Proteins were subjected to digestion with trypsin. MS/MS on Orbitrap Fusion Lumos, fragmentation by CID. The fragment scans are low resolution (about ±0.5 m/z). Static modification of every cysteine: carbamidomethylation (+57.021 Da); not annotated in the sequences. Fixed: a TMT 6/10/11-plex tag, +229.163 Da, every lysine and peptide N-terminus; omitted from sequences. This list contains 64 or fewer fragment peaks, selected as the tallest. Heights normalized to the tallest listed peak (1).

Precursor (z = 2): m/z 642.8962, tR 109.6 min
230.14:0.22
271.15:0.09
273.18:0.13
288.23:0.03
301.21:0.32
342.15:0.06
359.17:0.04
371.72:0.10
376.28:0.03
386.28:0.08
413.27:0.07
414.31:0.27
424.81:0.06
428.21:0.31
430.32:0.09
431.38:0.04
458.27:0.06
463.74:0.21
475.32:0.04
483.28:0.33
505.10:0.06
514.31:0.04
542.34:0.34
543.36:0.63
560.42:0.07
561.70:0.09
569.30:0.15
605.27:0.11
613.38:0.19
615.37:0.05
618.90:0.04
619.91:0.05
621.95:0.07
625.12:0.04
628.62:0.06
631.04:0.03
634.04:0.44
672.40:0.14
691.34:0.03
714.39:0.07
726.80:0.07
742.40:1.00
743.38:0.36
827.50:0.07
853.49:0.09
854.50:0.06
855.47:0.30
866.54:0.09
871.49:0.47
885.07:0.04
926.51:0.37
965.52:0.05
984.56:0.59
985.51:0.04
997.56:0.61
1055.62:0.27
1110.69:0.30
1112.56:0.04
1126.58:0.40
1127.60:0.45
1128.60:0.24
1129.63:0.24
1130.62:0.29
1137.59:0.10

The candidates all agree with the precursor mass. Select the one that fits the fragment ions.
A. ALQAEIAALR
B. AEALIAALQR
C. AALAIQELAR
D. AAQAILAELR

Option A.

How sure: 99%
Peak assignments: b5 at 742.40, y5 at 543.36, b8 at 997.56, y9 at 984.56, y8 at 871.49, p-H2O++ at 634.04, b7 at 926.51, b3 at 542.34, b1 at 301.21, b6 at 855.47, b9 at 1110.69, b2 at 414.31, b4 at 613.38, y6 at 672.40, a1 at 273.18, y4 at 430.32, y8-H2O at 853.49, y2-NH3 at 271.15, a2 at 386.28, a6 at 827.50, a5 at 714.39, y4-NH3 at 413.27, y3-NH3 at 342.15, y9 isotope at 985.51, y3 at 359.17, y4 isotope at 431.38, a3 at 514.31, y2 at 288.23